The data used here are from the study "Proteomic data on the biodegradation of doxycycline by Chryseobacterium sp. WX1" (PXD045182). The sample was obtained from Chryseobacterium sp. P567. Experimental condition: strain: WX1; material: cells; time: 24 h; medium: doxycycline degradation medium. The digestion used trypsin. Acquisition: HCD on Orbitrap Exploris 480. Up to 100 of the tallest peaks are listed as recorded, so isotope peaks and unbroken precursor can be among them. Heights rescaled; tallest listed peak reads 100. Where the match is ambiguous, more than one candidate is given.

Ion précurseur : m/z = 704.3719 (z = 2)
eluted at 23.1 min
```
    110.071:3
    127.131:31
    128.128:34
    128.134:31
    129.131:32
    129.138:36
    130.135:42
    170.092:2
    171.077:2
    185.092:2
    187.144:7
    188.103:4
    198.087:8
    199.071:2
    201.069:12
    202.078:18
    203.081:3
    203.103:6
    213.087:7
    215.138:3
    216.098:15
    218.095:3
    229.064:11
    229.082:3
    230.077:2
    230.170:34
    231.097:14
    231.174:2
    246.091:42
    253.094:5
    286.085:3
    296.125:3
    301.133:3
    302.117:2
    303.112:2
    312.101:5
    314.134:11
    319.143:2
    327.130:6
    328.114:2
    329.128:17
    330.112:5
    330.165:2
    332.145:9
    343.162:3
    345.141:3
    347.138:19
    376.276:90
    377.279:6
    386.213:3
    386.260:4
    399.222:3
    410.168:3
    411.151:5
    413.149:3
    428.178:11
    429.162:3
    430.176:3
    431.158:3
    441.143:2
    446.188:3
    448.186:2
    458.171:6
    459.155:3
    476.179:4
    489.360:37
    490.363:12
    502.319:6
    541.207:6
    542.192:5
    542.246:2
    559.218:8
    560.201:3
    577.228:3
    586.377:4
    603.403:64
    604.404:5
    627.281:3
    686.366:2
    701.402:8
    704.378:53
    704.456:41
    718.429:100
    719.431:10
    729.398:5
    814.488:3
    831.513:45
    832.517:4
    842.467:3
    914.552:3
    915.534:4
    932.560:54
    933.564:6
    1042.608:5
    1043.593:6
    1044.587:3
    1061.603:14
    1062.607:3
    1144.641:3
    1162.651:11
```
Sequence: MNTETIDNIK[+229.1629]
Confidence: almost certain, 99%
Modifications: a TMT 6/10/11-plex tag on K10; Formula: C56[13C]4H103N14[15N]O21S; Theoretical neutral mass: 1406.7278 Da; Error: +1.0 ppm; Matched intensity: 79%; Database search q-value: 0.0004; Order taken from the database: M1-N2
Explained peaks: 718.429 [y4], 376.276 [y1], 603.403 [y3], 932.560 [y6], 831.513 [y5], 130.135 [reporter], 246.091 [b2], 489.360 [y2], 129.138 [reporter], 128.128 [reporter], 230.170 [tag ion], 129.131 [reporter], 127.131 [reporter], 128.134 [reporter], 347.138 [b3], 329.128 [b3-H2O], 216.098 [int. NT], 1061.603 [y7], 231.097 [int. TE], 490.363 [y2 13C], 314.134 [int. TET-H2O], 1162.651 [y8], 229.064 [b2-NH3], 719.431 [y4 13C], 332.145 [int. TET], 559.218 [b5-H2O], 198.087 [int. NT-H2O], 701.402 [y4-NH3], 213.087 [int. TE-H2O], 187.144 [int. TI-CO], 933.564 [y6 13C], 203.103 [int. TE-CO], 1043.593 [y7-H2O], 377.279 [y1 13C], 458.171 [b4-H2O], 327.130 [int. NTE-H2O], 604.404 [y3 13C], 330.112 [b3-NH3], 832.517 [y5 13C], 915.534 [y6-NH3], 476.179 [b4], 586.377 [y3-NH3], 188.103 [int. NT-CO], 560.201 [b5-NH3], 218.095 [a2], 215.138 [int. TI], 914.552 [y6-H2O], 343.162 [int. IDN], 345.141 [int. NTE], 814.488 [y5-NH3], 446.188 [int. NTET], 577.228 [b5], 459.155 [b4-NH3], 1062.607 [y7 13C], 1144.641 [y8-H2O], 448.186 [a4], 330.165 [int. TID], 319.143 [a3], 231.174 [tag ion 13C], 230.077 [int. DN]